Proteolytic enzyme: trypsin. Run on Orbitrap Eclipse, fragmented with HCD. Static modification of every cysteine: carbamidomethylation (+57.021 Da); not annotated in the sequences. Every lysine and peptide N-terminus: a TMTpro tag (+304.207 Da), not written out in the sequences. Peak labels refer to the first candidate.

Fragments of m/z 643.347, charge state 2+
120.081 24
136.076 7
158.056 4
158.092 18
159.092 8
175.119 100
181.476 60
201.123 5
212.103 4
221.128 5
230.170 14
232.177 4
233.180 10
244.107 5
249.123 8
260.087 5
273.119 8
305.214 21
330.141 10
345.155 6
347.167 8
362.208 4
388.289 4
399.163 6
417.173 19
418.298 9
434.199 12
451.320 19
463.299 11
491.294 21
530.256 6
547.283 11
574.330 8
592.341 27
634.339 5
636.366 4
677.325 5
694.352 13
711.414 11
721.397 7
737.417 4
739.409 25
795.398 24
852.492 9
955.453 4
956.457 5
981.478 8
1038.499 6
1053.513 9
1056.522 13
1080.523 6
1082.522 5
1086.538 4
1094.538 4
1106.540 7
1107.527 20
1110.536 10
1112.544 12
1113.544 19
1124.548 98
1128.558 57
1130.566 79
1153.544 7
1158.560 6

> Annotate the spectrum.
120.081: imm F, 158.092: y1-NH3, 159.092: imm W, 175.119: y1, 260.087: int SGD, 273.119: y2-NH3, 305.214: intact tag, 330.141: y3-NH3, 347.167: y3, 362.208: int TFL, 417.173: y4-NH3, 434.199: y4, 463.299: a1, 491.294: b1, 530.256: y5-NH3, 547.283: y5, 574.330: b2-H2O, 592.341: b2, 634.339: parent-H2O 2+, 677.325: y6-NH3, 694.352: y6, 711.414: a3, 721.397: b3-H2O, 739.409: b3, 795.398: y7, 852.492: b4

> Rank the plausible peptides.
WTFLSGDR
Confidence in the match: high, 99%
Other contenders: none

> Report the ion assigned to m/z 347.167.
m/z 347.167 is identified as y3, representing the last 3 residues (GDR), charge 1+.

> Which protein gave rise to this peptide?
Brevican core protein (Bcan, Q61361, Mus musculus), residues 78 to 85.

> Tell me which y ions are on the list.
y1, y3, y4, y5, y6 and y7.